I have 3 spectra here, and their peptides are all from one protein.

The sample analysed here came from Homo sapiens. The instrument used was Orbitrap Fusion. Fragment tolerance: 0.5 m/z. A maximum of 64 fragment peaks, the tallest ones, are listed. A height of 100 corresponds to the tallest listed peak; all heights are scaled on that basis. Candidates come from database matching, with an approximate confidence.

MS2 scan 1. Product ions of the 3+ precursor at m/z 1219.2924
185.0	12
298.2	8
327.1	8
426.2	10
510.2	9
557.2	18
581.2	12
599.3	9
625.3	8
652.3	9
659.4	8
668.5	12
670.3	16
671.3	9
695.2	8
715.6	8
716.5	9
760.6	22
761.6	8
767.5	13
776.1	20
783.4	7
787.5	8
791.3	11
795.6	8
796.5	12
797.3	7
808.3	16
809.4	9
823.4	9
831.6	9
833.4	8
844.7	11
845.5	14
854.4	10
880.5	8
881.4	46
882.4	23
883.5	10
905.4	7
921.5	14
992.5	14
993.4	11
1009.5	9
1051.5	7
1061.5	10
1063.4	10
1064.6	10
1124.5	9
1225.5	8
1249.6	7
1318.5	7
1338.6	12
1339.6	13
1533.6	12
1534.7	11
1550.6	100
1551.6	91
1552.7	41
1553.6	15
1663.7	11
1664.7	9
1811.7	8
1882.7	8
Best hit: MSQYANLLAAQGSIAAALAFLPDNTNQPNIMQLR(+10.01) (near certain, 99%)
Ions assigned: 185.0 (y1); 298.2 (y2); 426.2 (y3); 510.2 (b4); 557.2 (y4); 581.2 (b5); 625.3 (b12^2); 652.3 (y5-18); 670.3 (y5); 695.2 (b6); 760.6 (b15^2); 776.1 (y13^2); 791.3 (b7-17); 808.3 (b7); 809.4 (b7 isotope); 831.6 (b17^2); 881.4 (y7); 882.4 (y7 isotope); 921.5 (b8); 992.5 (b9); 993.4 (b9 isotope); 1009.5 (y8); 1063.4 (b10); 1318.5 (b13-17); 1338.6 (y11); 1533.6 (y13-17); 1534.7 (y13-17 isotope); 1550.6 (y13); 1551.6 (y13 isotope); 1663.7 (y14); 1664.7 (y14 isotope)

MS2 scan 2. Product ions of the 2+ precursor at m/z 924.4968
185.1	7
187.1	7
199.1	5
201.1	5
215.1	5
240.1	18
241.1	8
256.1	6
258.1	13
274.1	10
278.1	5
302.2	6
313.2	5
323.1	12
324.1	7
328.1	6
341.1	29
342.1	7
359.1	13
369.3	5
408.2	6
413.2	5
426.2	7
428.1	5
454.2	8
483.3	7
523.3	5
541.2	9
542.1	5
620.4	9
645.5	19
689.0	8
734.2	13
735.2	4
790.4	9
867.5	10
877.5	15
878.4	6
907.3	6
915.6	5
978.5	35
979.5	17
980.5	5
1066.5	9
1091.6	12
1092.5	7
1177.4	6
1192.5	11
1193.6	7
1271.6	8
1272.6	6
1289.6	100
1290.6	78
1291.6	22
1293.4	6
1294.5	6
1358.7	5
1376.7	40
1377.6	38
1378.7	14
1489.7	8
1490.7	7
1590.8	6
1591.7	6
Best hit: EQTLSPTITSGLHNIAR(+10.01) (near certain, 99%)
Ions assigned: 185.1 (y1); 240.1 (b2-18); 256.1 (y2); 258.1 (b2); 341.1 (b3-18); 359.1 (b3); 369.3 (y3); 454.2 (b4-18); 483.3 (y4); 541.2 (b5-18); 620.4 (y5); 645.5 (y12^2); 689.0 (y13^2); 790.4 (y7); 877.5 (y8); 878.4 (y8 isotope); 915.6 (p-18^2); 978.5 (y9); 979.5 (y9 isotope); 1091.6 (y10); 1092.5 (y10 isotope); 1192.5 (y11); 1193.6 (y11 isotope); 1271.6 (y12-18); 1289.6 (y12); 1290.6 (y12 isotope); 1358.7 (y13-18); 1376.7 (y13); 1377.6 (y13 isotope); 1489.7 (y14); 1490.7 (y14 isotope); 1590.8 (y15); 1591.7 (y15 isotope)

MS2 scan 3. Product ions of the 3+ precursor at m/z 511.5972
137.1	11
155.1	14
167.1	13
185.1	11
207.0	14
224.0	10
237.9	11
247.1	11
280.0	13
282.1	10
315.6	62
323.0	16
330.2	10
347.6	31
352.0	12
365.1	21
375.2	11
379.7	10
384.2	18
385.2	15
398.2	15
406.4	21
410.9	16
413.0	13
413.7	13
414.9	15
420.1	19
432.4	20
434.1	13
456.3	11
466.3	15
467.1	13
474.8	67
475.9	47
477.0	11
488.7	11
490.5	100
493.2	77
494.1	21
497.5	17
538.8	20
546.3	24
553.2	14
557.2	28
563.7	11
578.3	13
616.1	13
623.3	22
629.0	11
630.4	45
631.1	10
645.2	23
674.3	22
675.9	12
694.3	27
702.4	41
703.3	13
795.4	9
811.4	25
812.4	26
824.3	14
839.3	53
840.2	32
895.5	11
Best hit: GR(+10.01)PGPVAGHHQM(+15.99)PR(+10.01) (near certain, 98%)
Ions assigned: 185.1 (y1); 224.0 (b2); 282.1 (y2); 323.0 (b7^2); 347.6 (y5^2); 420.1 (b9^2); 488.7 (b10^2); 557.2 (y4); 578.3 (y10^2); 645.2 (b7); 694.3 (y5); 702.4 (b8); 703.3 (b8 isotope); 839.3 (b9); 840.2 (b9 isotope)

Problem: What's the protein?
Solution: Protein transport protein Sec31A (SEC31A, O94979).

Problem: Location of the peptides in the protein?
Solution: MSQYANLLAAQGSIAAALAFLPDNTNQPNIMQLR (750-783), GRPGPVAGHHQMPR (812-825), EQTLSPTITSGLHNIAR (1159-1175).

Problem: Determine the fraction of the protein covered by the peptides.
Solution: 65 of its 1220 residues (5%).